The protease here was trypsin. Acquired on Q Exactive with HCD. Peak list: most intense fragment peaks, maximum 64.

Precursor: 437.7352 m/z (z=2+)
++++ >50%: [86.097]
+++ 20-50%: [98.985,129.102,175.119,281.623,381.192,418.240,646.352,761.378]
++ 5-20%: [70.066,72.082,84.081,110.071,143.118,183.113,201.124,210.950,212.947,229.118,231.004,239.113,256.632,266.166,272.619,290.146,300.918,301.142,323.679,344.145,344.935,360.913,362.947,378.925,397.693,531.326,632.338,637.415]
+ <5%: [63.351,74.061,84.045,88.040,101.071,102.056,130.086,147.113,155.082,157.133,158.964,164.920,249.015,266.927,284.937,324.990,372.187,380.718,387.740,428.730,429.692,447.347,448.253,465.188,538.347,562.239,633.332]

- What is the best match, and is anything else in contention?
  LDDIKDR - 0.98

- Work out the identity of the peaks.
  84.081 -> imm(K-NH3), 86.097 -> imm(L/I), 88.040 -> imm(D), 175.119 -> y1, 201.124 -> a2, 229.118 -> b2, 266.166 -> y4++, 290.146 -> y2, 323.679 -> y5++, 344.145 -> b3, 372.187 -> y6-H2O++, 381.192 -> y6++, 418.240 -> y3, 428.730 -> precursor-H2O++, 531.326 -> y4, 646.352 -> y5, 761.378 -> y6

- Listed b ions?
  b2 and b3.

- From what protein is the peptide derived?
  Serine/threonine-protein kinase N2 (PKN2, Q16513), residues 45 to 51; it is shared, with other genes numbering 1.